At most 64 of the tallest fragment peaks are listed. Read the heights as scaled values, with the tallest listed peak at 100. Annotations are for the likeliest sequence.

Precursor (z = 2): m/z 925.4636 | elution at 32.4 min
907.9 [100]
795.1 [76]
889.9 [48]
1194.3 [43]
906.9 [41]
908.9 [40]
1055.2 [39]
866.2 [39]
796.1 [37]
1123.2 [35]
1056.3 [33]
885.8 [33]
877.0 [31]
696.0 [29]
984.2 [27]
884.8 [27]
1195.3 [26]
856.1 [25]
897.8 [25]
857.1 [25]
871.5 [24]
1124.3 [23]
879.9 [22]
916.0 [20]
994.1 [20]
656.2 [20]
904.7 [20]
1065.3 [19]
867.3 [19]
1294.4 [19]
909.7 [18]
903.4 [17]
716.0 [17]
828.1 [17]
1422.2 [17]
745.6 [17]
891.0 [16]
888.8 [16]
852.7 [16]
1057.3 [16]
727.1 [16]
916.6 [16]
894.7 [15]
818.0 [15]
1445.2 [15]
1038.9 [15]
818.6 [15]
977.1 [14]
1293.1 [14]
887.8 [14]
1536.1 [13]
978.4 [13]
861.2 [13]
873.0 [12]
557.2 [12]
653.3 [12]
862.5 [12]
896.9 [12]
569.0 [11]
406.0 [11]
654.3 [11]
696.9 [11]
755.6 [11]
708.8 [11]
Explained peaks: 406.0 y4, 569.0 y5 +Y, 795.1 y7 +PE, 866.2 y8 +A, 994.1 y9 +Q, 1123.2 y10 +E, 1194.3 y11 +A, 1422.2 y13 +EV, 889.9 y16++ +KDI, 656.2 b6, 727.1 b7 +A, 856.1 b8 +E, 984.2 b9 +Q, 1055.2 b10 +A, 977.1 y9-NH3, 828.1 a8, 796.1 y7 isotope, 867.3 y8 isotope, 1056.3 b10 isotope, 1124.3 y10 isotope, 1195.3 y11 isotope
Top hit: AKDIEVAEQAPEYSATK
Estimated probability: 99%
Next best: none
Modified residues: none; Molecular formula: C80H128N20O30; Explained intensity: 41%; Neutral mass: 1848.913 Da; Residues the ladder does not order: K2-I4, E5-V6, P11-E12, S14-K17

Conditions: Proteolysis: trypsin. Fragmentation mode: CID. Expect fragment mass errors of up to 0.5 m/z.